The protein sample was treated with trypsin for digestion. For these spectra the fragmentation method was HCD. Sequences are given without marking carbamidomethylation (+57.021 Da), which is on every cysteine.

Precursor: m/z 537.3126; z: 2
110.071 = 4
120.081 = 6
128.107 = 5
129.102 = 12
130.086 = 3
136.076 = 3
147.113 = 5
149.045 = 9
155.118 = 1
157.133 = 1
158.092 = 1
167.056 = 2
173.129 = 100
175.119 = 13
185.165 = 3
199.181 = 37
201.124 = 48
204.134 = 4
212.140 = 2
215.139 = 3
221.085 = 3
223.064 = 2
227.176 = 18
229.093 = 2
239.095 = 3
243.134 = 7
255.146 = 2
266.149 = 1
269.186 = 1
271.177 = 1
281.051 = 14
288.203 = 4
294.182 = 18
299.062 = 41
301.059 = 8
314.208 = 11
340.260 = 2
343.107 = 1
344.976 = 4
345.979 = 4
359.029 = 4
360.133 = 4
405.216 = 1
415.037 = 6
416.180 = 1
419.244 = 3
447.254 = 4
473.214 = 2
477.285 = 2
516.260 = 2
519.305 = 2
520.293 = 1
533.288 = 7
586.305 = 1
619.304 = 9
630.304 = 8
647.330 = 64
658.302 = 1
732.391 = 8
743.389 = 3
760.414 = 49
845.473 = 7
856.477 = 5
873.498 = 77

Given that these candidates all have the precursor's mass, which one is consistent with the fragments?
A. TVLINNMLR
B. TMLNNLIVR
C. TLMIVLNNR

A, sequence TVLINNMLR.

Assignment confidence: near certain
Fragment matches: [(175.119, "y(1)"), (288.203, "y(2)"), (419.244, "y(3)"), (533.288, "y(4)"), (647.330, "y(5)"), (760.414, "y(6)"), (873.498, "y(7)"), (201.124, "b(2)"), (314.208, "b(3)"), (158.092, "y(1)-NH3"), (271.177, "y(2)-NH3"), (516.260, "y(4)-NH3"), (630.304, "y(5)-NH3"), (743.389, "y(6)-NH3"), (856.477, "y(7)-NH3"), (173.129, "a(2)"), (199.181, "internal-LI-CO"), (227.176, "internal-LI"), (229.093, "internal-NN"), (360.133, "internal-NNM"), (473.214, "internal-INNM")]